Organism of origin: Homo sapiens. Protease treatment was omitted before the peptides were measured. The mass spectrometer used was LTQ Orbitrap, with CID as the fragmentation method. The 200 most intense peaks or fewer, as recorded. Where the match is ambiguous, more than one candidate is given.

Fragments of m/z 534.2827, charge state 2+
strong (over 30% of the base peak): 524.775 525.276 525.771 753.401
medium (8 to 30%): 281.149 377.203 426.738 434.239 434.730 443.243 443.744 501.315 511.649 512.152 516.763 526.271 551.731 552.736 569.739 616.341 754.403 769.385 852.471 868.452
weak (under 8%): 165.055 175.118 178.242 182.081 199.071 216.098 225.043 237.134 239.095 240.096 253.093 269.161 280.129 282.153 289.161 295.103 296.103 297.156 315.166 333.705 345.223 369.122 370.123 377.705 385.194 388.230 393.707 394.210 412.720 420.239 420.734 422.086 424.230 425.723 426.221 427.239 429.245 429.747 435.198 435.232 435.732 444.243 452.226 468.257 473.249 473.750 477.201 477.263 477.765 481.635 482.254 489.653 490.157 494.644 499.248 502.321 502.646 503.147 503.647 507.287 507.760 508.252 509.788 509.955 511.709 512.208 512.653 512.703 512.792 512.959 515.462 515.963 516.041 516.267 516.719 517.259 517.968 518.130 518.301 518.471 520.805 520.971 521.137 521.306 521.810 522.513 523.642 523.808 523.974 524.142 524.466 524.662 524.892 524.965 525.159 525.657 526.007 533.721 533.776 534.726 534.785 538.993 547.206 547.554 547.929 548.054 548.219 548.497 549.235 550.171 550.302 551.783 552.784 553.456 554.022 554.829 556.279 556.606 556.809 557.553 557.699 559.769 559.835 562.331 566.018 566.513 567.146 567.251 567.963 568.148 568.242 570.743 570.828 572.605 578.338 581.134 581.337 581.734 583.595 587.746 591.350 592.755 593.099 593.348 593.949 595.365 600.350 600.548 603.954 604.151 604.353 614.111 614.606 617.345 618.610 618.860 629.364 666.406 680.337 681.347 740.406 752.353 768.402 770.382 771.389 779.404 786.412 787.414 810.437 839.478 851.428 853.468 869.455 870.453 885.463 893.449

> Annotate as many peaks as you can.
[(175.12, "y1+ +R"), (289.16, "y2+ +N"), (388.23, "y3+ +V"), (501.32, "y4+ +I"), (616.34, "y5+ +D"), (753.40, "y6+ +H"), (377.20, "y6++"), (852.47, "y7+ +V"), (426.74, "y7++"), (477.26, "y8++ +T"), (216.10, "b2+ +NT"), (315.17, "b3+ +V"), (452.23, "b4+ +H"), (567.25, "b5+ +D"), (680.34, "b6+ +I"), (779.40, "b7+ +V"), (893.45, "b8+ +N"), (468.26, "y8-H2O++"), (199.07, "b2-NH3+"), (297.16, "b3-H2O+"), (435.20, "b4-NH3+"), (424.23, "a4+"), (525.77, "prec-NH3++"), (377.71, "y6++ isotope"), (427.24, "y7++ isotope"), (477.77, "y8++ isotope"), (502.32, "y4+ isotope"), (526.27, "prec-NH3++ isotope"), (617.35, "y5+ isotope"), (681.35, "b6+ isotope"), (754.40, "y6+ isotope"), (853.47, "y7+ isotope")]

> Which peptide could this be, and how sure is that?
NTVHDIVNR
Probability correct: 99%

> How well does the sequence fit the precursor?
By calculation the m/z is 534.2833, which means an error of -1.0 ppm.

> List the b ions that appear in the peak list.
b2, b3, b4, b5, b6, b7 and b8.

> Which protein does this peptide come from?
Cleavage and polyadenylation specificity factor subunit 3 (CPSF3, Q9UKF6), residues 224 to 232.

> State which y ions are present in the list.
y1, y2, y3, y4, y5, y6, y7 and y8.